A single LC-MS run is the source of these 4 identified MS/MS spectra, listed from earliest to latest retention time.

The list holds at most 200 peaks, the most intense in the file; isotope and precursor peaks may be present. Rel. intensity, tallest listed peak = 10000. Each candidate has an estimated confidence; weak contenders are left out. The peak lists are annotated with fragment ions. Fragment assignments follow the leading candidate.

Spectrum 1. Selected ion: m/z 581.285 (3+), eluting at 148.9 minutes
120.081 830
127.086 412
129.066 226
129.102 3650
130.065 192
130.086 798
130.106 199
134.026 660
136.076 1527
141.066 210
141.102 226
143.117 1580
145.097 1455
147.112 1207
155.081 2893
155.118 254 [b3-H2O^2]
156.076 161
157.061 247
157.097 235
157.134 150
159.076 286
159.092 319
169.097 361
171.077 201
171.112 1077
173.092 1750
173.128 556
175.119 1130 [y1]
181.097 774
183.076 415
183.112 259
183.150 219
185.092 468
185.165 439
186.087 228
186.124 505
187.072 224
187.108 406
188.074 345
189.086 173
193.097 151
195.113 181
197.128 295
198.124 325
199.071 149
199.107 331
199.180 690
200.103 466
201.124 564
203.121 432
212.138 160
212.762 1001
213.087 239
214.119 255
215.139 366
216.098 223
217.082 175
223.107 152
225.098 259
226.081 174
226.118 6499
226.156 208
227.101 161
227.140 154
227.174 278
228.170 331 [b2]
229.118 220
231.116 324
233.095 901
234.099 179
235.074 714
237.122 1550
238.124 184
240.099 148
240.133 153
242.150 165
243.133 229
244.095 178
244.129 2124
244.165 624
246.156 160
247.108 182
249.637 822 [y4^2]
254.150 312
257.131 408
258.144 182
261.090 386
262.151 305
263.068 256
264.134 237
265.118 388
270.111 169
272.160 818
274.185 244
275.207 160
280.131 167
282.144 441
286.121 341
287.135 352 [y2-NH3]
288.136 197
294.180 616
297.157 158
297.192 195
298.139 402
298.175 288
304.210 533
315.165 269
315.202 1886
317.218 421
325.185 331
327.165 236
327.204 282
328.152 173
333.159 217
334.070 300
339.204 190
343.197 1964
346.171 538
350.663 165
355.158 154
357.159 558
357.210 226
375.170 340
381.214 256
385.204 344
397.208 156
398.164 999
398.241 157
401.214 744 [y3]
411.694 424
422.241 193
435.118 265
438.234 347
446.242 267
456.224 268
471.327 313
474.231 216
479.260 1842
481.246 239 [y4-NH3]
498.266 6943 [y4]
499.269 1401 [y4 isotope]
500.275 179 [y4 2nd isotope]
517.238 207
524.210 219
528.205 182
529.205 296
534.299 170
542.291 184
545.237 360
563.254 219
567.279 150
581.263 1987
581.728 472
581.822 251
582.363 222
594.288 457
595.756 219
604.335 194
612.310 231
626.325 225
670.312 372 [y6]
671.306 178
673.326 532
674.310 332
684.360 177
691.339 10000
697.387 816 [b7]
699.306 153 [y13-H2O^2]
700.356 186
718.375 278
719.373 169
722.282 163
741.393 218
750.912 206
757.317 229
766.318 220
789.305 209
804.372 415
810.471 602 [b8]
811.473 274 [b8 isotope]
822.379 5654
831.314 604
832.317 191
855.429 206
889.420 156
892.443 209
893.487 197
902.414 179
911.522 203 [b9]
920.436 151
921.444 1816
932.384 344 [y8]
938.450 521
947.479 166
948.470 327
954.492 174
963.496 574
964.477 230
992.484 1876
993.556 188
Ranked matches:
1) VKVEPSGITC(cm)GDPPER (confidence 0.90)
Formula: C73H120N20O27S | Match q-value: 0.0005

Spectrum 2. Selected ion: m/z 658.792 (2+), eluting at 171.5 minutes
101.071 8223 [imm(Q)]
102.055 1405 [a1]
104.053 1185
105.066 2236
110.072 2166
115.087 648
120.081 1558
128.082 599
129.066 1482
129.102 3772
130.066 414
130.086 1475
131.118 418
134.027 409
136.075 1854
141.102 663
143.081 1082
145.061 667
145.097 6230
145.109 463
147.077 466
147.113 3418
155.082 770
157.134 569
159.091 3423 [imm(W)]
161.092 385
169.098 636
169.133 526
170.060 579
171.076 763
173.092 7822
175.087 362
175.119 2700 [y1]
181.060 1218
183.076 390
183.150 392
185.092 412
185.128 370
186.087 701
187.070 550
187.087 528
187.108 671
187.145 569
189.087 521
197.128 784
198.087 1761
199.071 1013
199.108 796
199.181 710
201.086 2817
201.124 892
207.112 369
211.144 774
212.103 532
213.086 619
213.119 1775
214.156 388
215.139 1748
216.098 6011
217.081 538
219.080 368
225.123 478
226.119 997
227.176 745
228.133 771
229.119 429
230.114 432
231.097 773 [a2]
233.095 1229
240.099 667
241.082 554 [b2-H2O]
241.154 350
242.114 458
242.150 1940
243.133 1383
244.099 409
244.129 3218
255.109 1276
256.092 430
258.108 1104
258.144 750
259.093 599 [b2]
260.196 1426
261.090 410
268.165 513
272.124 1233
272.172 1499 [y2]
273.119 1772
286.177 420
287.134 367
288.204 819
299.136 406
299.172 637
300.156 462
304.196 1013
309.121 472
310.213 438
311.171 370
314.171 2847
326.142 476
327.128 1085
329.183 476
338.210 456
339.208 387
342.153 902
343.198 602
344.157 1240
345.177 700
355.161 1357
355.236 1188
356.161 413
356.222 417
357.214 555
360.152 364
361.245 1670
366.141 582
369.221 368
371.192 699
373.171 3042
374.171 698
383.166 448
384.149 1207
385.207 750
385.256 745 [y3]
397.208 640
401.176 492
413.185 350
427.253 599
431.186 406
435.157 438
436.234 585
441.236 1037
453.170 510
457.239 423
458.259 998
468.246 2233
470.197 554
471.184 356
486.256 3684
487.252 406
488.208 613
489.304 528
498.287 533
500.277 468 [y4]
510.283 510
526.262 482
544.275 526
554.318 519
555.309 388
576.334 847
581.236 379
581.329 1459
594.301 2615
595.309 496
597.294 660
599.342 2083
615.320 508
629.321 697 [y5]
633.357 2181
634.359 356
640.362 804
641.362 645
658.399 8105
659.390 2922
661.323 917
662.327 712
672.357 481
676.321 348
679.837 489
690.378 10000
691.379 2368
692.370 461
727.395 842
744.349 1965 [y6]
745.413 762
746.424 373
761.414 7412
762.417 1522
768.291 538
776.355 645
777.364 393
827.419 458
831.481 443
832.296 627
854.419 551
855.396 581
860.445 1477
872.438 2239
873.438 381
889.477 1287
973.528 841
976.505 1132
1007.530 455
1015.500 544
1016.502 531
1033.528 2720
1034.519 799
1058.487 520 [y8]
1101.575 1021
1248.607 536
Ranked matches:
1) EEWQDEDLPR (confidence 0.90)
Formula: C56H81N15O22 | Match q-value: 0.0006 | Taxon: Callithrix jacchus
Probably mixed in: TAAELLQSQGSQAGGSQTLK, 3+, precursor 659.00. Ions: 147.113 is y1, 173.092 is b2, 244.129 is b3, 260.196 is y2, 361.245 is y3, 373.171 is b4, 486.256 is b5, 489.304 is y4, 576.334 is y5, 599.342 is b6, 633.357 is y6, 690.378 is y7, 727.395 is b7, 761.414 is y8, 889.477 is y9, 976.505 is y10, 1033.528 is y11

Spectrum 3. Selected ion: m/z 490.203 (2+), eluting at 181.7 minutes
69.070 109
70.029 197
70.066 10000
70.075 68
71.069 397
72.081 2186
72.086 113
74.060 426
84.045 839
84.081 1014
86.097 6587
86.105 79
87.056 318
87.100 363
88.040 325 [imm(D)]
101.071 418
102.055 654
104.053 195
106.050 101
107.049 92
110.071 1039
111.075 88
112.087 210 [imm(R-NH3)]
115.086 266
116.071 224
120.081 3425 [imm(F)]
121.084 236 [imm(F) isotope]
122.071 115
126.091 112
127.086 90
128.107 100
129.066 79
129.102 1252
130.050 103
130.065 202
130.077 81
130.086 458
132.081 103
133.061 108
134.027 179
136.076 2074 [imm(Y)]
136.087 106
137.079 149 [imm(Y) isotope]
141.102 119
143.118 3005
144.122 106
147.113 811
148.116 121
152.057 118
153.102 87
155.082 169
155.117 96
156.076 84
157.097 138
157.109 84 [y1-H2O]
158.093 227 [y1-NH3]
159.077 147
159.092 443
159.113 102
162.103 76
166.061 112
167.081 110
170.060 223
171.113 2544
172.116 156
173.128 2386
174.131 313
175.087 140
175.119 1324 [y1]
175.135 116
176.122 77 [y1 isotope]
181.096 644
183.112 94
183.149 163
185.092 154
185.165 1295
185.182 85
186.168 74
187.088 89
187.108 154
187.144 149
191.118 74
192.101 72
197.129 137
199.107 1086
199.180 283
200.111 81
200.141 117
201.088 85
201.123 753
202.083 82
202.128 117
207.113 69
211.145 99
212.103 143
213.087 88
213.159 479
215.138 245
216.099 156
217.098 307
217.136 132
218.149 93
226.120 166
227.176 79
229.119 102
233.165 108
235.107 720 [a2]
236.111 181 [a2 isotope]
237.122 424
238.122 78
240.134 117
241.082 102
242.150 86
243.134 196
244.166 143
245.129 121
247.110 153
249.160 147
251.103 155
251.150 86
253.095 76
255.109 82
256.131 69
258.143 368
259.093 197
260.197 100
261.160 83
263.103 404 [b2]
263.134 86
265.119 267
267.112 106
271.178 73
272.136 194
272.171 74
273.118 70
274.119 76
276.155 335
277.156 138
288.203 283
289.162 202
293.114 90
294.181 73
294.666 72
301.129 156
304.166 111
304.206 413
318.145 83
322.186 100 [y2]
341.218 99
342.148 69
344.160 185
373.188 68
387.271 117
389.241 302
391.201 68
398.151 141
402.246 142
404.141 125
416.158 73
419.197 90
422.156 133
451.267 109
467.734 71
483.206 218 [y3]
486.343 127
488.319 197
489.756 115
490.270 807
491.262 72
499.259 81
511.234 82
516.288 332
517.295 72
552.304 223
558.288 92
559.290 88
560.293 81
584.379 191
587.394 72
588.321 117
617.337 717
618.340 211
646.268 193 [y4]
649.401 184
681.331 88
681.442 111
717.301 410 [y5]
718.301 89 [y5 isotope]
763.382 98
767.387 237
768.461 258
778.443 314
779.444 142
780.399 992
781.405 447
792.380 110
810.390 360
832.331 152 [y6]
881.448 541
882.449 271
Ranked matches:
1) FDAYC(cm)FR (confidence 0.90)
Formula: C45H58N10O13S | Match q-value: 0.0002

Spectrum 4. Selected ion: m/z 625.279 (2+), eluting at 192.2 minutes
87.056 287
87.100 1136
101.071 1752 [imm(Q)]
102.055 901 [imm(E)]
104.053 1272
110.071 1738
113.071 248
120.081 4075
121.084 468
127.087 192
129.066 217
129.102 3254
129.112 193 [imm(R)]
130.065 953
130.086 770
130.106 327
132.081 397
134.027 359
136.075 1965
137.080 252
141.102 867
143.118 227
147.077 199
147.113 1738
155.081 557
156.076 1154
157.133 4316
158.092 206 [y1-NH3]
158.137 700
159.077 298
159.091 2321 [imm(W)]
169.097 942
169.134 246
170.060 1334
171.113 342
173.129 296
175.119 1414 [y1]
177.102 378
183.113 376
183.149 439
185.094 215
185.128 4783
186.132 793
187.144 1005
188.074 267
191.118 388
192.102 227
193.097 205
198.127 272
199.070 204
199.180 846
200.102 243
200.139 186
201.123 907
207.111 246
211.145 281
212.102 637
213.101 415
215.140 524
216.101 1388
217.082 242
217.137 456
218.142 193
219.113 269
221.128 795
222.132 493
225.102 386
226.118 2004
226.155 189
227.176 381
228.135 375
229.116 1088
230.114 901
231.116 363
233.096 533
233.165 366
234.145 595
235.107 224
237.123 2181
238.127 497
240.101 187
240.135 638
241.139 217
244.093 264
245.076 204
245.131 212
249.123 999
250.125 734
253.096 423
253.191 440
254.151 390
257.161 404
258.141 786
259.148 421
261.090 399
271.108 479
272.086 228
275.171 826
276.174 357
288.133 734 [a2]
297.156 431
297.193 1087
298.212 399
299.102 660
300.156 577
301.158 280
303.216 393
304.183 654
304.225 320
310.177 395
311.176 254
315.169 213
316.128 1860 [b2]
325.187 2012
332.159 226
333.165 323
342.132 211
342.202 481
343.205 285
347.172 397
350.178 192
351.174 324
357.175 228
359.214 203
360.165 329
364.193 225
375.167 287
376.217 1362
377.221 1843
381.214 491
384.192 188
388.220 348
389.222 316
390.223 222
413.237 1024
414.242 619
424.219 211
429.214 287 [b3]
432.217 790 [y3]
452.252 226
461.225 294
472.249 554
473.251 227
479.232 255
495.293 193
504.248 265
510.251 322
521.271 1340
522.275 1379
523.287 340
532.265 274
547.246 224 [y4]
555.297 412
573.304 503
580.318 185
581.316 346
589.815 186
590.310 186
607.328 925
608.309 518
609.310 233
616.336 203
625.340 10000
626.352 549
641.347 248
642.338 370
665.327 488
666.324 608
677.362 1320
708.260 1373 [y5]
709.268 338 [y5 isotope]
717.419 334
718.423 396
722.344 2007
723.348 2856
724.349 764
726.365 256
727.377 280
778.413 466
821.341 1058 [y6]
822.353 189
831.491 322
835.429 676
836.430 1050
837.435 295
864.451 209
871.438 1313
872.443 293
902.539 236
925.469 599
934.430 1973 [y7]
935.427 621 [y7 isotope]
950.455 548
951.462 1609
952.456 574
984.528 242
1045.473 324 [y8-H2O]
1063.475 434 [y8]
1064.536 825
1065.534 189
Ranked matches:
1) WELIC(cm)DQER (confidence 0.90)
Formula: C53H80N14O19S | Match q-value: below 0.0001

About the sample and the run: The study's record names Callithrix jacchus and Mus musculus. The sample: health: normal; time: adult; extract: postsynaptic density fraction. The digest was prepared with trypsin. Measured on Q Exactive HF-X (HCD).